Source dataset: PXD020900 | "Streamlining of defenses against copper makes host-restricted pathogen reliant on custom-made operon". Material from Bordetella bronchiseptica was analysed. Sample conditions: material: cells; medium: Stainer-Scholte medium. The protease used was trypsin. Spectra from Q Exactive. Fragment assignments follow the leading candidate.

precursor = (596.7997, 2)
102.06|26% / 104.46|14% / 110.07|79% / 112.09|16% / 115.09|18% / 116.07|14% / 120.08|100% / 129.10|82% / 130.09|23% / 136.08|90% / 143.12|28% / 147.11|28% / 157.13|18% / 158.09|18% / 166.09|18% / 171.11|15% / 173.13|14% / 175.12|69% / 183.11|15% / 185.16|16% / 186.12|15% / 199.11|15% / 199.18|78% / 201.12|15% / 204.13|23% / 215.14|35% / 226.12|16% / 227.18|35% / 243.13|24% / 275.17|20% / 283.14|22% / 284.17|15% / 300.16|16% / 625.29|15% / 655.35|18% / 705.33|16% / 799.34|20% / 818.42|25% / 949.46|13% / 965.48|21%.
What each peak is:
147.11  y1+
204.13  y2+
275.17  y3+
949.46  y9+
129.10  y1-H2O+
130.09  y1-NH3+
186.12  y2-H2O+
226.12  b3-H2O+
102.06  E immonium
Peptide candidates: {"GSVM(ox)DALVEAGK": 0.90}
Mods: oxidation on M4 | Formula: C49H85N13O19S | Mass error: +3.6 ppm | Bonds covered: 4 of 11 | Measured neutral mass: 1191.585 Da | Residues whose order the peaks leave open: G1-V3, M4-E9